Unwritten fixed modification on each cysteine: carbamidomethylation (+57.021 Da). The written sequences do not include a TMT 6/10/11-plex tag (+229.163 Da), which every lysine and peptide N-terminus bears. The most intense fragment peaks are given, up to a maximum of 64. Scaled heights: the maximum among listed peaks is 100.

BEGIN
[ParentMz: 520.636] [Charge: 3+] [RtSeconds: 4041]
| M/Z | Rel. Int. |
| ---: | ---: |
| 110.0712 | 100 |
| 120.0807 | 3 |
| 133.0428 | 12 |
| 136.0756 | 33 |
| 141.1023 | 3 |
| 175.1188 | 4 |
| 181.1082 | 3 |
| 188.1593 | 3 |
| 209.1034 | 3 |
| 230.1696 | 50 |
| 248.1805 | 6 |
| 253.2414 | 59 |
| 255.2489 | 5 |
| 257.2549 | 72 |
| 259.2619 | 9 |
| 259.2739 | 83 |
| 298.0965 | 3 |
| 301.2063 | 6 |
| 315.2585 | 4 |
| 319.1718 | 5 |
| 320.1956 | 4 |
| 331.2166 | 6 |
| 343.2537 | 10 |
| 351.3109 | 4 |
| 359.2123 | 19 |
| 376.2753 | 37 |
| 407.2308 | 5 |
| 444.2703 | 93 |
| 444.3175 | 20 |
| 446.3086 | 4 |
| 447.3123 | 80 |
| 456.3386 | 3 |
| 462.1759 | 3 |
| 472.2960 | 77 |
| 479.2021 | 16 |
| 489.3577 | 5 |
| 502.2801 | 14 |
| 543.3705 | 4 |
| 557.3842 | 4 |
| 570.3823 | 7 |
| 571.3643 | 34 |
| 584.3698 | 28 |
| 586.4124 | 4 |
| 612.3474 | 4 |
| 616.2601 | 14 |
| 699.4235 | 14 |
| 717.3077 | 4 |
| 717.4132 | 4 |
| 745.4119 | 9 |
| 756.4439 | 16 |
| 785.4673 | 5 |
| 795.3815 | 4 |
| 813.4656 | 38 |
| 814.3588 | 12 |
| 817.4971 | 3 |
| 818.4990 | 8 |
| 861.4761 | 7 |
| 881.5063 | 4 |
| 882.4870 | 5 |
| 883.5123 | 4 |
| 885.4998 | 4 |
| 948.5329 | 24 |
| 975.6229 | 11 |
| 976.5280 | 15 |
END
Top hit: ELVQGGYHAK (prob. 0.99)
Explained intensity: 52%; Bond coverage: 9 of 9; Protein: Spectrin beta (MGAL_10B018928, A0A8B6F9T9); Species: Mytilus galloprovincialis; Order not fixed by the main ion series: none
Assigned peaks: Imm-H = 110.0712; Imm-Y = 136.0756; internal HA-CO = 181.1082; internal HA = 209.1034; tag ion = 230.1696; a1 = 331.2166; b1 = 359.2123; y1 = 376.2753; y2 = 447.3123; b2 = 472.2960; a3 = 543.3705; b3 = 571.3643; y3 = 584.3698; b4 = 699.4235; b5 = 756.4439; a6 = 785.4673; b6 = 813.4656; y6 = 861.4761; a7 = 948.5329; b7 = 976.5280

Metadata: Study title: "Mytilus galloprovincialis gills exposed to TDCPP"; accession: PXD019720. The sample analysed here came from Mytilus galloprovincialis. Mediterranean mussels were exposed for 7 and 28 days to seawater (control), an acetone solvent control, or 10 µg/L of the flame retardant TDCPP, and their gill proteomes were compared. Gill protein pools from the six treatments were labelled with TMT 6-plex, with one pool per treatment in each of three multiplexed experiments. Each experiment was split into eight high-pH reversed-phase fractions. The sample: run type: fraction series; material: gills; mixed conditions: control, solvent control (acetone) and TDCPP 10 µg/L at 7 and 28 days; extract: high pH reversed-phase peptide fraction; fraction: fraction 7. Enzyme: trypsin. Data acquired on LTQ Orbitrap Elite.